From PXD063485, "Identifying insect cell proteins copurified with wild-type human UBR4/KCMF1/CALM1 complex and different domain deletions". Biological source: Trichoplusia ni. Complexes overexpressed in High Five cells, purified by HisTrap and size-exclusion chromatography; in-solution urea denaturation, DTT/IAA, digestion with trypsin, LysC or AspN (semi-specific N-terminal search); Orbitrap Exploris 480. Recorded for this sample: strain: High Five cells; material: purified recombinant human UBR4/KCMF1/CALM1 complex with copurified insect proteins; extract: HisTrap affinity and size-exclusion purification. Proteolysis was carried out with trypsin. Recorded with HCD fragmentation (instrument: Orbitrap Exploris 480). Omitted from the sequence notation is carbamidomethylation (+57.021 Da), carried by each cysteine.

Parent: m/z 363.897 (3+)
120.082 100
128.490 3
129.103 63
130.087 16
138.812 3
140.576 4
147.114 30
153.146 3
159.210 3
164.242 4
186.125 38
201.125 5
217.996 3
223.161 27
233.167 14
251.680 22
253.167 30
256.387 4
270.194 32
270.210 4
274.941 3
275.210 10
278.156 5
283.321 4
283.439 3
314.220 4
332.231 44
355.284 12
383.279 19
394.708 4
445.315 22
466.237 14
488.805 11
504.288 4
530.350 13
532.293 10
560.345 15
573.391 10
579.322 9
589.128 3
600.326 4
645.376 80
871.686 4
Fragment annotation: 120.082 F immonium, 129.103 y1-H2O, 130.087 y1-NH3, 147.114 y1, 186.125 GK internal, 223.161 y4^2, 253.167 b2-NH3, 270.194 b2, 275.210 y2, 314.220 y3-H2O, 332.231 y3, 355.284 a3, 383.279 b3, 445.315 y4, 488.805 y8^2, 530.350 b4, 532.293 RIFD internal, 560.345 y5, 645.376 b5
Leading candidate: IRIFDLGKK
Assignment confidence: 99%
Mods: none
Elemental formula: C51H88N14O12
Calculated monoisotopic mass: 1088.6706 Da
Protein match: Large ribosomal subunit protein uL16 (LOC113504531, A0A7E5WQP8)
Residues: 31-39
Taxon: Trichoplusia ni
Order taken from the database: none